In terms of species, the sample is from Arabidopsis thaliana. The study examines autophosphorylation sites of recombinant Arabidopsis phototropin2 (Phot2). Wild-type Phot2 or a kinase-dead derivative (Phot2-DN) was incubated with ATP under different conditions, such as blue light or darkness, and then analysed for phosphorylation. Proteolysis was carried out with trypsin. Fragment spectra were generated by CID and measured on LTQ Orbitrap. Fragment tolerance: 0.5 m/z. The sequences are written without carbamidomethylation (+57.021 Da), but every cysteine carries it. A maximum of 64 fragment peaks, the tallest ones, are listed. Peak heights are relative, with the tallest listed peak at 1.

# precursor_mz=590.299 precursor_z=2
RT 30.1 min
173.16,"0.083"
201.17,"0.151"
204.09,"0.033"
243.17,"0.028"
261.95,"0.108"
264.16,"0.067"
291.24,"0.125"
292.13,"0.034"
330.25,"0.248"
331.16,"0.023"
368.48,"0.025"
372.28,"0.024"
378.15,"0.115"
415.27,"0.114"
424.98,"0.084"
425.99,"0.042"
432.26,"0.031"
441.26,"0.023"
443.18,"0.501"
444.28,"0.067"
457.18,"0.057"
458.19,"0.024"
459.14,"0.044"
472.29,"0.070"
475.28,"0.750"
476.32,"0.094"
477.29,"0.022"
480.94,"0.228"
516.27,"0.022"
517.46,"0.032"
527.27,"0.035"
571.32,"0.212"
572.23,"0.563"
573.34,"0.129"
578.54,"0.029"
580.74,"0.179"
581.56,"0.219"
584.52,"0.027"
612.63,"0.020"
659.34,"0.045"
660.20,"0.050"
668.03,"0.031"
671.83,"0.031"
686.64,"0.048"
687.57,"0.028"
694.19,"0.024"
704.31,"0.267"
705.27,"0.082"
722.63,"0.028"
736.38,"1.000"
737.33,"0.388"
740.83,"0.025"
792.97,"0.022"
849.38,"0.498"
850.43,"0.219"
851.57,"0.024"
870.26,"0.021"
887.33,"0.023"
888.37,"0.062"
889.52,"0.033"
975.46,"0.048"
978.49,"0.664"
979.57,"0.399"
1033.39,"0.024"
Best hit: SLEIFNPSSGK as its M+1 isotope - 0.75; alternatively SLEIFN[Deamidated]PSSGK - 0.05; alternatively anything else - 0.20
The extra dalton could be deamidation or an isotope peak.
Annotated peaks for the first candidate: 204.09 y2 | 291.24 y3 | 378.15 y4 | 475.28 y5 | 736.38 y7 | 849.38 y8 | 978.49 y9 | 201.17 b2 | 330.25 b3 | 443.18 b4 | 704.31 b6 | 888.37 b8 | 975.46 b9 | 457.18 y5-H2O | 571.32 y6-H2O | 480.94 y9-H2O 2+ | 173.16 a2 | 415.27 a4 | 572.23 b5-H2O or y6-NH3 | 580.74 prec-H2O 2+ | 444.28 b4 iso1 | 476.32 y5 iso1 | 705.27 b6 iso1 | 737.33 y7 iso1 | 850.43 y8 iso1 | 889.52 b8 iso1 | 979.57 y9 iso1